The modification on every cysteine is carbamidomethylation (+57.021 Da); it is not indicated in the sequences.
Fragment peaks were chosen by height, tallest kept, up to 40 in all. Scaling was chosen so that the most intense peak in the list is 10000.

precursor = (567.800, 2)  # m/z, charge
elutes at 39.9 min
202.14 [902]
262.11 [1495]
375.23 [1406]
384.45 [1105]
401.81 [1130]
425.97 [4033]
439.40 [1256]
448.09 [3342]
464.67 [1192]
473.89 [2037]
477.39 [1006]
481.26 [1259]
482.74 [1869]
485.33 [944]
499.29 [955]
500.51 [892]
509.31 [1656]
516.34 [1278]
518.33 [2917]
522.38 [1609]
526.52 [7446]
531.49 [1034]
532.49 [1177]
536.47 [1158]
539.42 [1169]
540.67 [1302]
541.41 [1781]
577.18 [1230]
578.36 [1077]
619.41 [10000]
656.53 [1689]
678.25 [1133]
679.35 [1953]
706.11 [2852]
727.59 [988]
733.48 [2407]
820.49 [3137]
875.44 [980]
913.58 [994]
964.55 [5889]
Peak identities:
- y2+, 262.11
- y3+, 375.23
- y9++, 482.74
- b6-NH3+, 499.29
- b6+, 516.34
- y10++, 518.33
- y4+, 522.38
- y5+, 619.41
- y6+, 733.48
- y7+, 820.49
- y9+, 964.55
Best match: VAGSSNPFLSR
Match confidence: almost certain
Lower-ranked matches: none
Matched intensity: 40%
Bonds covered: 8 of 10
Observed mass: 1133.585 Da
Peptide ends: one end was not made by the enzyme
Residues the ladder does not order: G3-S4, S10-R11

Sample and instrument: The study's record names Mus musculus and Rattus norvegicus. Sample details: material: brain membrane fraction; treatment: affinity purification with anti-NRX1-3; method: Orbitrap Elite, CID top10. The digesting enzyme was trypsin. Fragmentation was done with CID. Expect fragment mass errors of up to 0.5 m/z.